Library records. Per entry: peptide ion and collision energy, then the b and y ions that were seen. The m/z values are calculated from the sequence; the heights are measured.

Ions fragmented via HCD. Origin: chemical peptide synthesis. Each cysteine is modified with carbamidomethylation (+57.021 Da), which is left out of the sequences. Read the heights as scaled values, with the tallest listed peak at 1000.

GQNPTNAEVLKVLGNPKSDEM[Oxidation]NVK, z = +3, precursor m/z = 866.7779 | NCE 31
{147.113, 90} "y1"
{186.087, 1000} "b2"
{246.181, 40} "y2"
{300.130, 270} "b3"
{360.224, 60} "y3"
{397.183, 30} "b4"
{498.231, 60} "b5"
{507.260, 60} "y4"
{532.258, 170} "y9++"
{589.280, 60} "y10++"
{617.790, 60} "y11++"
{636.302, 120} "y5"
{674.332, 70} "y12++"
{683.311, 40} "b7"
{723.867, 50} "y13++"
{787.914, 70} "y14++"
{838.361, 210} "y7"
{844.456, 150} "y15++"
{893.990, 170} "y16++"
{958.512, 170} "y17++"
{994.030, 180} "y18++"
{1051.052, 200} "y19++"
{1063.509, 280} "y9"
{1101.575, 170} "y20++"
{1150.102, 650} "y21++"
{1177.552, 50} "y10"
{1207.123, 150} "y22++"
{1234.573, 210} "y11"
{1347.657, 130} "y12"
{1446.726, 70} "y13"
{1574.821, 30} "y14"

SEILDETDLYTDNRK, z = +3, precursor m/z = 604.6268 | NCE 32
{147.113, 20} "y1"
{217.082, 1000} "b2"
{303.214, 20} "y2"
{317.169, 20} "y5++"
{330.166, 220} "b3"
{398.701, 30} "y6++"
{417.257, 220} "y3"
{443.250, 30} "b4"
{455.243, 60} "y7++"
{512.757, 40} "y8++"
{532.284, 110} "y4"
{558.277, 10} "b5"
{563.280, 140} "y9++"
{627.802, 200} "y10++"
{633.331, 350} "y5"
{685.315, 510} "y11++"
{687.320, 60} "b6"
{741.857, 580} "y12++"
{796.395, 410} "y6"
{798.399, 300} "y13++"
{909.479, 190} "y7"
{1024.506, 170} "y8"
{1125.553, 130} "y9"
{1254.596, 50} "y10"
{1369.623, 90} "y11"

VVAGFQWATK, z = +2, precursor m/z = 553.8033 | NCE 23
{147.113, 20} "y1"
{199.144, 530} "b2"
{248.160, 30} "y2"
{270.181, 80} "b3"
{319.198, 20} "y3"
{327.203, 20} "b4"
{390.706, 10} "y6++"
{454.735, 130} "y8++"
{504.269, 70} "y9++"
{505.277, 40} "y4"
{633.336, 50} "y5"
{780.404, 50} "y6"
{837.425, 210} "y7"
{908.462, 1000} "y8"
{1007.531, 50} "y9"

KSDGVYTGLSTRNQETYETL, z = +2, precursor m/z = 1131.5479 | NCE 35
{132.102, 131} "y1"
{216.134, 222} "b2"
{233.150, 354} "y2"
{331.161, 1000} "b3"
{388.183, 152} "b4"
{487.251, 727} "b5"
{626.303, 50} "y5"
{650.314, 354} "b6"
{690.349, 81} "b13++"
{751.362, 212} "b7"
{754.379, 101} "b14++"
{808.384, 101} "b8"
{818.900, 192} "b15++"
{869.424, 313} "b16++"
{921.468, 162} "b9"
{950.955, 192} "b17++"
{1015.477, 434} "b18++"
{1066.000, 141} "b19++"
{1153.548, 81} "y9"
{1254.596, 101} "y10"
{1341.628, 293} "y11"
{1511.734, 121} "y13"
{1612.781, 81} "y14"

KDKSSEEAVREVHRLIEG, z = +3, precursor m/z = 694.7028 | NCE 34
{244.129, 220} "b2"
{372.224, 66} "b3"
{438.209, 11} "b8++"
{546.288, 22} "b5"
{554.815, 22} "y9++"
{587.351, 33} "y5"
{630.315, 22} "b11++"
{639.867, 187} "y11++"
{704.389, 176} "y12++"
{724.410, 44} "y6"
{768.910, 66} "y13++"
{812.426, 374} "y14++"
{823.478, 44} "y7"
{855.942, 1000} "y15++"
{882.971, 33} "b15++"
{919.990, 791} "y16++"
{952.521, 55} "y8"
{977.503, 912} "y17++"

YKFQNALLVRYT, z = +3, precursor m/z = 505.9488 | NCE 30
{120.066, 30} "y1"
{283.129, 20} "y2"
{292.166, 40} "b2"
{326.195, 40} "y5++"
{341.171, 30} "b5++"
{376.690, 60} "b6++"
{439.230, 130} "y3"
{538.298, 610} "y4"
{539.308, 140} "b9++"
{567.293, 20} "b4"
{651.382, 1000} "y5"
{676.888, 20} "y11++"
{681.336, 50} "b5"
{752.373, 160} "b6"
{764.466, 310} "y6"
{835.504, 40} "y7"
{865.457, 60} "b7"
{949.547, 10} "y8"

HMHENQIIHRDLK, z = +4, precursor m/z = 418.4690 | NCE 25
{147.113, 180} "y1"
{203.586, 110} "b3++"
{260.197, 630} "y2"
{268.108, 100} "b4++"
{269.107, 120} "b2"
{325.129, 180} "b5++"
{334.696, 50} "y5++"
{389.158, 470} "b6++"
{391.238, 110} "y6++"
{406.166, 120} "b3"
{422.570, 30} "y10+++"
{432.884, 10} "b10+++"
{445.701, 110} "b7++"
{447.780, 110} "y7++"
{468.257, 50} "y11+++"
{471.226, 1000} "b11+++"
{502.243, 10} "b8++"
{508.921, 60} "b12+++"
{511.809, 100} "y8++"
{511.937, 80} "y12+++"
{531.325, 30} "y4"
{535.208, 30} "b4"
{568.830, 170} "y9++"
{570.772, 40} "b9++"
{633.352, 80} "y10++"
{649.251, 50} "b5"
{668.384, 110} "y5"
{706.336, 20} "b11++"
{777.310, 60} "b6"
{781.468, 30} "y6"
{890.394, 10} "b7"

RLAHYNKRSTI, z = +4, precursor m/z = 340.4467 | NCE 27
{132.102, 180} "y1"
{239.648, 570} "b4++"
{240.145, 140} "y6+++"
{270.192, 320} "b2"
{341.230, 1000} "b3"
{347.202, 110} "b8+++"
{376.212, 90} "b9+++"
{378.201, 120} "b6++"
{409.895, 450} "b10+++"
{441.246, 160} "y7++"
{442.248, 110} "b7++"
{478.288, 750} "b4"
{509.775, 160} "y8++"
{604.378, 80} "y5"
{718.421, 70} "y6"

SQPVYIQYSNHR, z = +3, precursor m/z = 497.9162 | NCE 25
{175.119, 20} "y1"
{216.098, 240} "b2"
{426.221, 180} "y3"
{459.233, 10} "y7++"
{513.253, 40} "y4"
{540.765, 110} "y8++"
{590.299, 40} "y9++"
{638.825, 1000} "y10++"
{676.316, 80} "y5"
{804.375, 90} "y6"
{917.459, 40} "y7"
{1080.522, 70} "y8"

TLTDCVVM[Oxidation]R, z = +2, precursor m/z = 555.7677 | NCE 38
{175.119, 461} "y1"
{215.139, 1000} "b2"
{316.187, 115} "b3"
{322.154, 231} "y2"
{340.665, 77} "y5++"
{421.223, 539} "y3"
{520.291, 346} "y4"
{680.322, 731} "y5"
{789.381, 77} "b7"
{795.349, 539} "y6"
{896.396, 923} "y7"